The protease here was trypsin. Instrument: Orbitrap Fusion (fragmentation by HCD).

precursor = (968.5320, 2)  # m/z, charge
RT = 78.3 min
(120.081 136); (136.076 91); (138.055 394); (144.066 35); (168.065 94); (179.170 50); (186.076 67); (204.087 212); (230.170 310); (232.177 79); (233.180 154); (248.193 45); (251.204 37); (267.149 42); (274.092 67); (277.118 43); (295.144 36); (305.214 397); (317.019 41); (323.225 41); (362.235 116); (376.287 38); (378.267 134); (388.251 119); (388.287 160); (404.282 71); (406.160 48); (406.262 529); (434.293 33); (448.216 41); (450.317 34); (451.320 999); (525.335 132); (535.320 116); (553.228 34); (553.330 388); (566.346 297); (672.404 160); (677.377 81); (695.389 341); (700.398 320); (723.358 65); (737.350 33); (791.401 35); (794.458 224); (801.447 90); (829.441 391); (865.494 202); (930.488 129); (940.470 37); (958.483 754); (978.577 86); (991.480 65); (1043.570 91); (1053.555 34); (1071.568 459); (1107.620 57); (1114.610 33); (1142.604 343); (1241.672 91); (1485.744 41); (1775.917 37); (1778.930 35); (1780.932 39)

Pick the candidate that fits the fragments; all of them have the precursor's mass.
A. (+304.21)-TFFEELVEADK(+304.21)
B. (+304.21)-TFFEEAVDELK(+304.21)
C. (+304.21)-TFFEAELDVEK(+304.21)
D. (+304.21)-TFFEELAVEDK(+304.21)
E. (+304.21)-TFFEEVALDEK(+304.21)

D fits best.

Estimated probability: 0.99
Explained peaks:
ion	m/z
y1	451.320
y2	566.346
y3	695.389
y4	794.458
y5	865.494
y6	978.577
y7	1107.620
b1	406.262
b2	553.330
b3	700.398
b4	829.441
b5	958.483
b6	1071.568
b7	1142.604
b8	1241.672
b10	1485.744
y1-NH3	434.293
y3-H2O	677.377
b2-H2O	535.320
b5-H2O	940.470
b6-H2O	1053.555
a1	378.267
a2	525.335
a3	672.404
a4	801.447
a5	930.488
a6	1043.570
a7	1114.610
int FF-CO	267.149
int FE	277.118
int FF	295.144
int FEE	406.160
int FFEE	553.228
imm(F)	120.081
intact tag	305.214